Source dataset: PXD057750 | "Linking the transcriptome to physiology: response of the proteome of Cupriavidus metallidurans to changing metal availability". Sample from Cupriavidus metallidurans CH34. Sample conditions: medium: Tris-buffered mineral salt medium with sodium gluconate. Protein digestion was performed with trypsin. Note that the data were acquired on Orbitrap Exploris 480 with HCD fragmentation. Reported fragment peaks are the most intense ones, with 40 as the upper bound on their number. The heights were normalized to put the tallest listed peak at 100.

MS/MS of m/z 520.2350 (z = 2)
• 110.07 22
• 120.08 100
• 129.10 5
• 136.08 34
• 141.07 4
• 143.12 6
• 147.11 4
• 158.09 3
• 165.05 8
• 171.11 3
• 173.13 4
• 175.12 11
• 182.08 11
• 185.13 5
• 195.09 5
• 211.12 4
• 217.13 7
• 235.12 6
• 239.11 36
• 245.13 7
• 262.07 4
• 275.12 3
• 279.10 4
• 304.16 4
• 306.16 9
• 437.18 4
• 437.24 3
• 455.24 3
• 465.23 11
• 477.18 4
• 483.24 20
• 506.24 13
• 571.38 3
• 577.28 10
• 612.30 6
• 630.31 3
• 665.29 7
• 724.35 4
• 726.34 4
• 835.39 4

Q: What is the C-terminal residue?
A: Tyrosine, Y.

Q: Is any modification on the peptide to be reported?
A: The answer is no.

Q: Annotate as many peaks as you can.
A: 110.07 imm(H), 120.08 imm(F), 136.08 imm(Y), 182.08 y1, 211.12 a2, 217.13 int(PF-CO), 239.11 b2, 245.13 int(PF), 279.10 y2-NH3, 455.24 a4, 465.23 b4-H2O, 483.24 b4, 506.24 int(PFFN), 612.30 b5-H2O, 630.31 b5, 726.34 b6-H2O

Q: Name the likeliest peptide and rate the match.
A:
* HTPFFNNY (probable, 95%)